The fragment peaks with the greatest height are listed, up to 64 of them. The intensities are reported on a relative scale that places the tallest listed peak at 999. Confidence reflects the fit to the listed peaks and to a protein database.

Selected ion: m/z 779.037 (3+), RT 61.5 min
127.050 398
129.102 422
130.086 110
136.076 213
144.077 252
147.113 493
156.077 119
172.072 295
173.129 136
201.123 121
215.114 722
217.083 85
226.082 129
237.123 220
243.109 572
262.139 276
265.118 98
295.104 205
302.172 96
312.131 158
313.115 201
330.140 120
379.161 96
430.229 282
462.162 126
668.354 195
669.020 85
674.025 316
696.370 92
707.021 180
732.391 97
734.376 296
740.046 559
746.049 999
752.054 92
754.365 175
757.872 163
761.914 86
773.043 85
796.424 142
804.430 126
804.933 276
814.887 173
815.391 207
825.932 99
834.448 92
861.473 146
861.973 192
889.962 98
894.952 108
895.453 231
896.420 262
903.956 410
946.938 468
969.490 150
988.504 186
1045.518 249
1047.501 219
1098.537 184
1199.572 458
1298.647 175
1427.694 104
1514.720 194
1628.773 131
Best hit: (cam)-NASITYNSEVTESKYEDSLK
P(correct): 80%
Competing matches: something unlisted - 20%
Assigned peaks:
215.114: a2+
243.109: b2+
147.113: y1+
946.938: y16++
1199.572: y10+
129.102: y1-H2O+
172.072: b1+
896.420: y15++
144.077: a1+
237.123: TY-CO internal
136.076: immonium Y
815.391: y14++ M+1
313.115: b3-NH3+
1514.720: y13+
1098.537: y9+
1298.647: y11+
754.365: y6+
814.887: y14++
757.872: y13++
312.131: b3-H2O+
969.490: y8+
173.129: SI-CO internal
1628.773: y14+
226.082: b2-NH3+
201.123: SI internal
330.140: b3+
130.086: y1-NH3+
1427.694: y12+
265.118: TY internal
302.172: SIT internal
379.161: TYN internal
217.083: SE internal
773.043: precursor-H2O+++

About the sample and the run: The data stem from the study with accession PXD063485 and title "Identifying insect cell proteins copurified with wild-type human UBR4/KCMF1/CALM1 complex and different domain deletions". Biological source: Trichoplusia ni. Conditions of this sample: strain: High Five cells; material: purified recombinant human UBR4/KCMF1/CALM1 complex with copurified insect proteins; extract: HisTrap affinity and size-exclusion purification. Digestion: trypsin. Fragmentation: HCD; instrument: Orbitrap Exploris 480.